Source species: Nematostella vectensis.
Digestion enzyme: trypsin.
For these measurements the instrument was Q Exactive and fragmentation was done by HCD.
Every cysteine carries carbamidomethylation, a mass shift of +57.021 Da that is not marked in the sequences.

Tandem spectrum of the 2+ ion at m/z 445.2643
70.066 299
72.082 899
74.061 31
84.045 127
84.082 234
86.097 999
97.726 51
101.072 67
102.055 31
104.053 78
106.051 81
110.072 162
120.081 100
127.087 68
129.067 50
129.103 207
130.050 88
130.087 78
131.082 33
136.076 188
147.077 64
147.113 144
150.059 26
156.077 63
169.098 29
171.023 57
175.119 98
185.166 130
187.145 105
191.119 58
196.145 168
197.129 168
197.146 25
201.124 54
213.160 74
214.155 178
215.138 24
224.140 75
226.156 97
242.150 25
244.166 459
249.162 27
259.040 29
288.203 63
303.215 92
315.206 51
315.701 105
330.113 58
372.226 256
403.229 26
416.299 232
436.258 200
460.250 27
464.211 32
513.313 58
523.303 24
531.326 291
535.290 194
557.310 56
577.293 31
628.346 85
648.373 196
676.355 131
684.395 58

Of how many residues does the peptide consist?
Length: 8 residues.

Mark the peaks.
y1 +K (147.113); y2 +P (244.166); y3 +A (315.206); y4 +G (372.226); y5 +Y (535.290); y6 +L (648.373); b2 +QI (242.150); y1-H2O (129.103); y1-NH3 (130.087); y2-H2O (226.156); b2-H2O (224.140); b5-H2O (557.310); b6-H2O (628.346); a1 (101.072); a2 (214.155); p-H2O^2 (436.258); int GA (129.067); int AP (169.098); imm P (70.066); imm Q-NH3 (84.045); imm K-NH3 (84.082); imm L/I (86.097); imm Y (136.076)

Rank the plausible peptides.
1. QILYGAPK (confidence 99%)